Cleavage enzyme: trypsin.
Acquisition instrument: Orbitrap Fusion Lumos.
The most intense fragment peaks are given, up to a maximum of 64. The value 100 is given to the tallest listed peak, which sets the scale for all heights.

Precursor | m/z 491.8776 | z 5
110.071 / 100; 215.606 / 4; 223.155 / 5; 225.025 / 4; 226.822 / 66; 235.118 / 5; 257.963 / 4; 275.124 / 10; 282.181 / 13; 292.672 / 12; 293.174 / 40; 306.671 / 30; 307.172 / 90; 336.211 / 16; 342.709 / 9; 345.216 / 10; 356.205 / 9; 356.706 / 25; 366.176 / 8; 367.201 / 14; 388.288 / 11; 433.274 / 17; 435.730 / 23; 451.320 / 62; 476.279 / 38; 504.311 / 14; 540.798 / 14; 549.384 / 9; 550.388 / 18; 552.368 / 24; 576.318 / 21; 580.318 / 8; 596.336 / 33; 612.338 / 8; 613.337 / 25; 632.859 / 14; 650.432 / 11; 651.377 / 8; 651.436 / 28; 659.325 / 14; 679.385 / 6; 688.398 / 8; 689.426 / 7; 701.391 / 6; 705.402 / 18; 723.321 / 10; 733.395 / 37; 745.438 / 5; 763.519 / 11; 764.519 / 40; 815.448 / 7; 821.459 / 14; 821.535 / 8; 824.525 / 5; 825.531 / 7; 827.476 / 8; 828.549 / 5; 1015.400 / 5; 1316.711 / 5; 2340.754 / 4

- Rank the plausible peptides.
  [TMTpro]-QYHHPLAIHLDHHTK[TMTpro]
Confidence in the match: confident, 99%

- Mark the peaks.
  451.320 = y(1) | 552.368 = y(2) | 689.426 = y(3) | 345.216 = y(3)(2+) | 688.398 = y(9)(2+) | 433.274 = b(1) | 596.336 = b(2) | 733.395 = b(3) | 367.201 = b(3)(2+) | 435.730 = b(4)(2+) | 540.798 = b(6)(2+) | 576.318 = b(7)(2+) | 632.859 = b(8)(2+) | 701.391 = b(9)(2+) | 815.448 = b(11)(2+) | 336.211 = y(3)-18(2+) | 679.385 = y(9)-18(2+) | 705.402 = a(3) | 235.118 = internal HP | 275.124 = internal HH | 282.181 = internal PLA | 366.176 = internal HLD | 110.071 = immonium H

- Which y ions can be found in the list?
  y1, y2, y3 and y9.